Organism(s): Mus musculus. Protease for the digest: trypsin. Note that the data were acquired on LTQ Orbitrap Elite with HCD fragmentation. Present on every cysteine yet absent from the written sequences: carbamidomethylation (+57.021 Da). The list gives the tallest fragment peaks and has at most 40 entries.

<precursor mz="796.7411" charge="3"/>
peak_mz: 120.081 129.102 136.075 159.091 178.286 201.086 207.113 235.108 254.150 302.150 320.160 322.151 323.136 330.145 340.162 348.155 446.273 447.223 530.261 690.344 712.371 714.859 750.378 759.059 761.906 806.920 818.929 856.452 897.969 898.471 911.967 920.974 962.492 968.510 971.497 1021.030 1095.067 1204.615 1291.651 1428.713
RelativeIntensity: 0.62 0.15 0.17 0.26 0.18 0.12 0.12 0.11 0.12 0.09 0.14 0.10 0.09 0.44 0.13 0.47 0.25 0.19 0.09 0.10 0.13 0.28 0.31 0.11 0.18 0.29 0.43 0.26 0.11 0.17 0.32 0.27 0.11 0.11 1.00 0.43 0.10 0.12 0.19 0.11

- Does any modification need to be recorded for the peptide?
  Yes; acetylation on the N-terminus.

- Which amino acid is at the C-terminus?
  R = arginine.

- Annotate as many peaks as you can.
  446.273  y4
690.344  y6 +ED
1204.615  y11
1291.651  y12 +S
1428.713  y13 +H
714.859  y13 2+
750.378  y14 2+ +A
806.920  y15 2+ +L
856.452  y16 2+ +V
920.974  y17 2+ +E
971.497  y18 2+ +T
1021.030  y19 2+ +V
759.059  y21 3+ +SF
201.086  b2 +[Acetyl]-AS
348.155  b3 +F
447.223  b4 +V
911.967  y17-H2O 2+
962.492  y18-H2O 2+
330.145  b3-H2O
530.261  b5-H2O
712.371  b14-H2O 2+
320.160  a3
207.113  internal SF-CO
235.108  internal SF
120.081  immonium F

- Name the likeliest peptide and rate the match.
  [Acetyl]-ASFVTEVLAHSGSLEKEDLGTR
Assignment confidence: confident, 99%